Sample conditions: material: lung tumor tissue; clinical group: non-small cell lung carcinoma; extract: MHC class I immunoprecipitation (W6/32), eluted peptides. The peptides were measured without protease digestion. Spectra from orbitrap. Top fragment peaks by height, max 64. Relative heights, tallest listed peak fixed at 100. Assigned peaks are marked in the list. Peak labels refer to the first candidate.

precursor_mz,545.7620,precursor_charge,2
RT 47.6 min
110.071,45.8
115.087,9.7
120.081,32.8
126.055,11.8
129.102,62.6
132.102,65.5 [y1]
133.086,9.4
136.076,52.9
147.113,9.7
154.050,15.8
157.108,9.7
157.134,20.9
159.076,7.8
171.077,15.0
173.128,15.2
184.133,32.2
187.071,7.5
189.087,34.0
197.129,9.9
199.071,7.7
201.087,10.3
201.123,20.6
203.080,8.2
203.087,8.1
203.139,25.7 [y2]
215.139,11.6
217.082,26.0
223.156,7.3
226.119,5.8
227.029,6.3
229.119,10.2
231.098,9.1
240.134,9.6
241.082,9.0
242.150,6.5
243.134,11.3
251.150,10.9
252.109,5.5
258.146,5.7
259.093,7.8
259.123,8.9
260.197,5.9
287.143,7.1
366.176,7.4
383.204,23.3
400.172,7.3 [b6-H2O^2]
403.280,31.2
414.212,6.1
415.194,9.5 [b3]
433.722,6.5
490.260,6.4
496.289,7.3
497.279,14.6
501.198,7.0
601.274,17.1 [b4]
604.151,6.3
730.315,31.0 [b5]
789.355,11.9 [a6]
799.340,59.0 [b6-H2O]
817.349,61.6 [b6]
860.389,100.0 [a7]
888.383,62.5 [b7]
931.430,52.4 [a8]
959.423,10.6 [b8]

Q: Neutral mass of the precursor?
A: Computed: 1089.509 Da. Method: (m/z − 1.00728) × 2.

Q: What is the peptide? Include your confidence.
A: REEWESAAL
Posterior probability: 99%

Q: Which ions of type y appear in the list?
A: y1 and y2.

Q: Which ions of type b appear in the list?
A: b3, b4, b5, b6, b7 and b8.